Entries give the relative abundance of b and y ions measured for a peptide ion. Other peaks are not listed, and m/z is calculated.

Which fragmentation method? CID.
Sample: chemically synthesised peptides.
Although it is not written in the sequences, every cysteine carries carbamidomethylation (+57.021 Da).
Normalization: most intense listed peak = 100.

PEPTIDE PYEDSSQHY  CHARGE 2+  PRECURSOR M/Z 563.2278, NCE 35
182.081	3	y1+
261.123	41	b2+
319.140	19	y2+
390.166	23	b3+
433.170	2	y7++
447.199	2	y3+
472.691	67	b8++
505.193	34	b4+
514.701	5	y8++
534.231	24	y4+
592.225	5	b5+
621.263	40	y5+
679.257	2	b6+
736.290	46	y6+
807.316	14	b7+
865.332	100	y7+
944.374	6	b8+
1028.396	28	y8+

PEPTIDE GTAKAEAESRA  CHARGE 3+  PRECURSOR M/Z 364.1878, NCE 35
159.076	14	b2+
231.619	3	y4++
246.156	2	y2+
267.138	10	y5++
279.648	5	b6++
315.166	16	b7++
331.659	2	y6++
333.188	25	y3+
358.208	100	b4+
379.688	8	b8++
423.204	2	b9++
429.246	1	b5+
431.225	6	y8++
462.231	22	y4+
466.743	93	y9++
501.254	4	b10++
533.268	9	y5+
558.288	7	b6+
629.325	6	b7+
733.348	1	y7+

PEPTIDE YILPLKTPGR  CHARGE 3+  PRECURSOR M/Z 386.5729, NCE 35
165.100	1	y3++
215.624	2	y4++
277.155	14	b2+
329.193	6	y3+
430.241	5	y4+
441.282	100	y8++
497.824	10	y9++
558.336	4	y5+

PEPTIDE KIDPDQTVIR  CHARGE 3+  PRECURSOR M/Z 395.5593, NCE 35
244.663	11	y4++
285.150	22	b5++
288.203	78	y2+
308.692	22	y5++
349.179	67	b6++
357.213	44	b3+
387.271	100	y3+
414.732	11	y7++
449.237	89	b8++
472.246	44	y8++
488.319	67	y4+
569.293	33	b5+
697.352	11	b6+

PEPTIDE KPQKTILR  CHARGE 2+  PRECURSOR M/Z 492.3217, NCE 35
175.119	14	y1+
226.155	11	b2+
241.658	4	b4++
288.203	12	y2+
292.182	1	b5++
348.724	5	b6++
354.214	8	b3+
379.748	4	y6++
401.287	16	y3+
405.266	7	b7++
428.274	100	y7++
482.309	32	b4+
502.335	14	y4+
583.356	5	b5+
630.430	25	y5+
696.440	7	b6+
758.488	21	y6+
809.524	10	b7+
855.541	34	y7+

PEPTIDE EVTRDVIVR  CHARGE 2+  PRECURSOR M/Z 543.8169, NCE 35
175.119	27	y1+
229.118	2	b2+
274.187	10	y2+
379.238	4	y6++
387.271	18	y3+
407.227	1	b7++
429.761	7	y7++
479.296	83	y8++
486.267	100	b4+
601.367	97	y5+
700.362	12	b6+
813.446	32	b7+
912.515	47	b8+

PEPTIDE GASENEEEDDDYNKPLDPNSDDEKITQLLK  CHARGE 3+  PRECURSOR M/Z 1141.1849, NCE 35
373.281	1	y3+
501.340	1	y4+
544.322	2	y9++
602.387	5	y5+
645.351	2	y11++
702.372	3	y12++
715.471	5	y6+
717.269	1	b7+
750.899	100	y13++
808.412	7	y14++
843.566	4	y7+
846.311	4	b8+
847.327	2	b15++
913.481	45	y16++
961.338	9	b9+
972.609	14	y8+
977.528	7	y17++
1034.550	5	y18++
1066.930	1	b19++
1076.365	6	b10+
1087.636	8	y9+
1110.446	2	b20++
1116.081	17	y19++
1173.595	6	y20++
1191.392	6	b11+
1202.663	3	y10+
1225.473	6	b22++
1231.108	10	y21++
1288.622	8	y22++
1289.695	9	y11+
1353.143	3	y23++
1354.042	6	b24++
1354.455	6	b12+
1403.738	1	y12+
1410.584	3	b25++
1417.664	8	y24++
1461.108	1	b26++
1468.498	3	b13+
1482.186	1	y25++
1500.790	22	y13+
1539.207	6	y26++
1581.679	2	b28++
1596.593	8	b14+
1615.817	2	y14+
1638.221	4	b29++
1647.244	1	y28++
1806.730	3	b16+
1825.954	2	y16+
1921.757	27	b17+

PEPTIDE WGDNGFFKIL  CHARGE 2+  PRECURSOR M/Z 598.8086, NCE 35
244.108	4	b2+
245.186	17	y2+
359.135	7	b3+
373.281	15	y3+
419.745	3	y7++
473.178	5	b4+
476.719	9	b8++
477.258	7	y8++
520.349	32	y4+
530.199	6	b5+
533.261	100	b9++
667.418	6	y5+
677.268	10	b6+
724.439	11	y6+
824.336	15	b7+
838.482	13	y7+
952.431	67	b8+
953.509	44	y8+
1010.531	10	y9+
1065.515	18	b9+

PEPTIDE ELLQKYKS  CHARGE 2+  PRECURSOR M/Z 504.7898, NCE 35
234.145	17	y2+
243.134	67	b2+
383.727	67	y6++
397.208	33	y3+
440.269	67	y7++
452.269	83	b7++
525.303	67	y4+
653.362	67	y5+
766.446	100	y6+
775.435	33	b6+

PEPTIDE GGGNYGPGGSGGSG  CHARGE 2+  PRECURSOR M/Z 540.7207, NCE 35
277.114	1	y4+
286.115	4	b4+
364.146	2	y5+
421.168	7	y6+
449.178	56	b5+
478.189	3	y7+
506.199	14	b6+
575.242	30	y8+
632.263	100	y9+
660.274	5	b8+
717.295	2	b9+
795.327	10	y10+
804.327	3	b10+
861.349	2	b11+
909.370	1	y11+
918.370	2	b12+

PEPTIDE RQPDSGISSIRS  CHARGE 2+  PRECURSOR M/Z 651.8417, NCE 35
285.167	12	b2+
375.235	3	y3+
377.696	1	b7++
403.722	1	y8++
421.212	1	b8++
461.235	1	y9++
462.267	2	y4+
497.247	66	b4+
521.270	2	b10++
549.299	7	y5+
584.279	3	b5+
599.320	31	b11++
641.300	2	b6+
662.383	1	y6+
719.405	8	y7+
754.384	9	b7+
806.437	100	y8+
841.416	5	b8+
921.464	2	y9+
928.448	8	b9+
1018.516	22	y10+
1041.532	9	b10+
1146.575	11	y11+

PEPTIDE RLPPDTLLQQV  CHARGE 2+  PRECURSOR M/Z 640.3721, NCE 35
246.145	8	y2+
270.192	14	b2+
367.245	2	b3+
374.203	7	y3+
397.232	4	b7++
453.774	14	b8++
464.298	1	b4+
487.287	6	y4+
517.803	17	b9++
579.325	6	b5+
581.833	100	b10++
600.372	4	y5+
680.373	4	b6+
701.419	4	y6+
793.457	22	b7+
906.541	38	b8+
913.499	2	y8+
1010.552	23	y9+
1034.599	31	b9+

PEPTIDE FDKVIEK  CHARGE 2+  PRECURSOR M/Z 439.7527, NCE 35
147.113	28	y1+
244.658	2	y4++
245.637	1	b4++
263.103	41	b2+
276.155	18	y2+
308.705	41	y5++
366.700	87	b6++
389.239	37	y3+
391.198	16	b3+
488.308	56	y4+
490.266	30	b4+
603.350	31	b5+
616.403	100	y5+
731.430	40	y6+
732.393	62	b6+

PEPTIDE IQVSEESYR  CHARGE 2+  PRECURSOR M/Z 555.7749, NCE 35
242.150	42	b2+
338.182	2	y2+
341.218	15	b3+
342.153	2	y5++
425.214	6	y3+
428.250	2	b4+
499.233	4	y8++
683.299	7	y5+
686.336	1	b6+
770.332	51	y6+
773.368	1	b7+
869.400	100	y7+
997.458	2	y8+